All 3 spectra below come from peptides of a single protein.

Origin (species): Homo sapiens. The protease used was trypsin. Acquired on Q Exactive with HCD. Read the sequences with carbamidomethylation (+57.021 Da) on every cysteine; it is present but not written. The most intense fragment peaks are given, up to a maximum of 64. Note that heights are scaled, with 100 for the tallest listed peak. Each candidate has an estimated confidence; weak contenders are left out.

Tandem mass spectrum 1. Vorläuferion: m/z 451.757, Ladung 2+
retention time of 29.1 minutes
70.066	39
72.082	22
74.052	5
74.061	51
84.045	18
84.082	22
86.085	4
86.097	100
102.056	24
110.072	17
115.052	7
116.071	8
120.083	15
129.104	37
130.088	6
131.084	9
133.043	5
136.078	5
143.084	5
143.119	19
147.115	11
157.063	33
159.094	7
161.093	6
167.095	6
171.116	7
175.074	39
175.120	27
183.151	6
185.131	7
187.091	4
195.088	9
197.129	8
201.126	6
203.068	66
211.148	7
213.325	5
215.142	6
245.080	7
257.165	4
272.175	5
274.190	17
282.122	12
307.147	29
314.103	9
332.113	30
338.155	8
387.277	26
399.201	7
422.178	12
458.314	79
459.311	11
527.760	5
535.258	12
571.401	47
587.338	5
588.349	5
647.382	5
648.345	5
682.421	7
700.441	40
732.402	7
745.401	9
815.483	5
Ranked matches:
- SDELALVR: 99%
Fragment assignments:
70.066	39 unknown
72.082	22 V immonium
74.052	5 unknown
74.061	51 unknown
84.045	18 E-H2O immonium
84.082	22 unknown
86.085	4 unknown
86.097	100 L/I immonium
102.056	24 E immonium
110.072	17 unknown
115.052	7 unknown
116.071	8 unknown
120.083	15 unknown
129.104	37 unknown
130.088	6 unknown
131.084	9 unknown
133.043	5 unknown
136.078	5 unknown
143.084	5 unknown
143.119	19 unknown
147.115	11 unknown
157.063	33 unknown
159.094	7 unknown
161.093	6 unknown
167.095	6 unknown
171.116	7 unknown
175.074	39 a2
175.120	27 y1
183.151	6 unknown
185.131	7 int(LA)
187.091	4 unknown
195.088	9 unknown
197.129	8 unknown
201.126	6 unknown
203.068	66 b2
211.148	7 unknown
213.325	5 unknown
215.142	6 unknown
245.080	7 int(DE)
257.165	4 y2-NH3
272.175	5 unknown
274.190	17 y2
282.122	12 unknown
307.147	29 unknown
314.103	9 b3-H2O
332.113	30 b3
338.155	8 unknown
387.277	26 y3
399.201	7 unknown
422.178	12 unknown
458.314	79 y4
459.311	11 unknown
527.760	5 unknown
535.258	12 unknown
571.401	47 y5
587.338	5 unknown
588.349	5 unknown
647.382	5 unknown
648.345	5 unknown
682.421	7 unknown
700.441	40 y6
732.402	7 unknown
745.401	9 unknown
815.483	5 unknown

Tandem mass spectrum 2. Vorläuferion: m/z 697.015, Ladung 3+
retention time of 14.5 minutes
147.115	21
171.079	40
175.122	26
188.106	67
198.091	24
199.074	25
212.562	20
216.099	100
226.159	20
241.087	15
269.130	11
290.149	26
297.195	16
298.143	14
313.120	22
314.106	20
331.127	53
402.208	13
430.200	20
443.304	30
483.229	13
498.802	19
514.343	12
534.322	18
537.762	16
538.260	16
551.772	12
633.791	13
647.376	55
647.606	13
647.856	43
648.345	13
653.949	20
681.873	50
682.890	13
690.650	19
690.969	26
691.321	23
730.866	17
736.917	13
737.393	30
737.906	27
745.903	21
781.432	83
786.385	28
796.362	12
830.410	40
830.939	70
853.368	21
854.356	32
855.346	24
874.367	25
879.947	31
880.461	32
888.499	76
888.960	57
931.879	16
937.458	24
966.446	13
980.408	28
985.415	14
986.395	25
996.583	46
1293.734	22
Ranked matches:
- NTDVAQS[Phospho]PEAPKQEAPAKK: 99%
Fragment assignments:
147.115	21 y1
171.079	40 unknown
175.122	26 unknown
188.106	67 a2
198.091	24 b2-H2O
199.074	25 b2-NH3
212.562	20 unknown
216.099	100 b2
226.159	20 int(PK)
241.087	15 unknown
269.130	11 unknown
290.149	26 unknown
297.195	16 int(APK)
298.143	14 int(PEA)
313.120	22 b3-H2O
314.106	20 b3-NH3
331.127	53 b3
402.208	13 unknown
430.200	20 b4
443.304	30 y4
483.229	13 b5-H2O
498.802	19 y9++
514.343	12 y5
534.322	18 y10++
537.762	16 unknown
538.260	16 unknown
551.772	12 unknown
633.791	13 unknown
647.376	55 y12++
647.606	13 unknown
647.856	43 unknown
648.345	13 unknown
653.949	20 unknown
681.873	50 y13-H3PO4++
682.890	13 unknown
690.650	19 unknown
690.969	26 unknown
691.321	23 parent-NH3+++
730.866	17 y13++
736.917	13 unknown
737.393	30 unknown
737.906	27 unknown
745.903	21 y14-H3PO4++
781.432	83 y15-H3PO4++
786.385	28 y14-NH3++
796.362	12 unknown
830.410	40 y15++
830.939	70 y16-H3PO4++
853.368	21 unknown
854.356	32 unknown
855.346	24 unknown
874.367	25 unknown
879.947	31 y16++
880.461	32 unknown
888.499	76 unknown
888.960	57 unknown
931.879	16 unknown
937.458	24 y17++
966.446	13 unknown
980.408	28 unknown
985.415	14 unknown
986.395	25 unknown
996.583	46 y9
1293.734	22 y12

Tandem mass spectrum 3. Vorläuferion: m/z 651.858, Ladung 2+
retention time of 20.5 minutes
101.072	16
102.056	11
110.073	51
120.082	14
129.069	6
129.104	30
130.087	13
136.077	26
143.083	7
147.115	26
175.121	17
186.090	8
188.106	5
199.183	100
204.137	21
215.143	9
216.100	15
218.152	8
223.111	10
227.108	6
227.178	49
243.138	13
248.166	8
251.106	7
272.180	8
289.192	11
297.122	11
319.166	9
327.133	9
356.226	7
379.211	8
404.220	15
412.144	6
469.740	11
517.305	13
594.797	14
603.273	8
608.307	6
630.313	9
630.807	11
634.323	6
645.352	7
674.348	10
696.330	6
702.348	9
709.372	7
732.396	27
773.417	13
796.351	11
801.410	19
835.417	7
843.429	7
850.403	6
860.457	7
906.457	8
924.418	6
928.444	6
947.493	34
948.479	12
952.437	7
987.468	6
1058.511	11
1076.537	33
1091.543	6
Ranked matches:
- LLESQSQLDAAK: 99%
Fragment assignments:
101.072	16 Q immonium
102.056	11 E immonium
110.073	51 unknown
120.082	14 unknown
129.069	6 unknown
129.104	30 y1-H2O
130.087	13 y1-NH3
136.077	26 unknown
143.083	7 unknown
147.115	26 y1
175.121	17 unknown
186.090	8 unknown
188.106	5 unknown
199.183	100 a2
204.137	21 unknown
215.143	9 unknown
216.100	15 unknown
218.152	8 y2
223.111	10 unknown
227.108	6 unknown
227.178	49 b2
243.138	13 unknown
248.166	8 unknown
251.106	7 unknown
272.180	8 unknown
289.192	11 y3
297.122	11 unknown
319.166	9 unknown
327.133	9 unknown
356.226	7 b3
379.211	8 unknown
404.220	15 y4
412.144	6 unknown
469.740	11 unknown
517.305	13 y5
594.797	14 unknown
603.273	8 unknown
608.307	6 unknown
630.313	9 unknown
630.807	11 unknown
634.323	6 unknown
645.352	7 unknown
674.348	10 unknown
696.330	6 unknown
702.348	9 unknown
709.372	7 unknown
732.396	27 y7
773.417	13 unknown
796.351	11 unknown
801.410	19 unknown
835.417	7 unknown
843.429	7 y8-NH3
850.403	6 unknown
860.457	7 y8
906.457	8 unknown
924.418	6 unknown
928.444	6 unknown
947.493	34 y9
948.479	12 unknown
952.437	7 unknown
987.468	6 unknown
1058.511	11 unknown
1076.537	33 y10
1091.543	6 unknown

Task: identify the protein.
Ribosome-binding protein 1 (RRBP1, Q9P2E9).

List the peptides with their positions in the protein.
NTDVAQSPEAPKQEAPAKK (609-627), LLESQSQLDAAK (1230-1241), SDELALVR (1248-1255).

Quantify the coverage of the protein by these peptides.
The protein has 1410 residues and they cover 39 of them (3%).